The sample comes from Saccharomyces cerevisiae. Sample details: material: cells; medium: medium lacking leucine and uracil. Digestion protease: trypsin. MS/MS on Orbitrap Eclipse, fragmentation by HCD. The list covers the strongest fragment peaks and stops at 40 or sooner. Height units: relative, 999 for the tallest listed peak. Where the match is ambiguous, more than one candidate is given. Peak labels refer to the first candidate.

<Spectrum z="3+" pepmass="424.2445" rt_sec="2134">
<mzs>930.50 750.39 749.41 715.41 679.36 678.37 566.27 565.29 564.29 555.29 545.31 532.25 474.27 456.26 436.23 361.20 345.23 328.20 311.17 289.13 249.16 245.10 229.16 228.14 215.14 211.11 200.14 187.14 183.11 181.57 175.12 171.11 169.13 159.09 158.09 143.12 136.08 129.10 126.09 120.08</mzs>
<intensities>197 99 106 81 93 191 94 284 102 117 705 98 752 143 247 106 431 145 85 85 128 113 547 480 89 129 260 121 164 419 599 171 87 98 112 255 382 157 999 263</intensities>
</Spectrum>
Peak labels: imm. K(ac)-NH3 126.09, imm. K(ac) 143.12, y1-NH3 158.09, y1 175.12, internal IT-CO 187.14, a2 200.14, b2-NH3 211.11, internal IT 215.14, b2 228.14, y2-NH3 328.20, y2 345.23, y3-H2O 456.26, y3 474.27, y4 545.31, y5 715.41, y7 930.50
Suggested sequence: LNITNK[+42.0106]AEK[+42.0106]R
Est. probability: 0.90
Modified residues: acetylation on K6 and acetylation on K9
Molecular formula: C54H95N17O18
Theoretical neutral mass: 1269.7041 Da
Matched intensity: 56%
Cleavages seen: 7 of 9
Species: Saccharomyces cerevisiae
Measured neutral mass: 1269.712 Da
Stretches of unproven order: L1-N2, T4-N5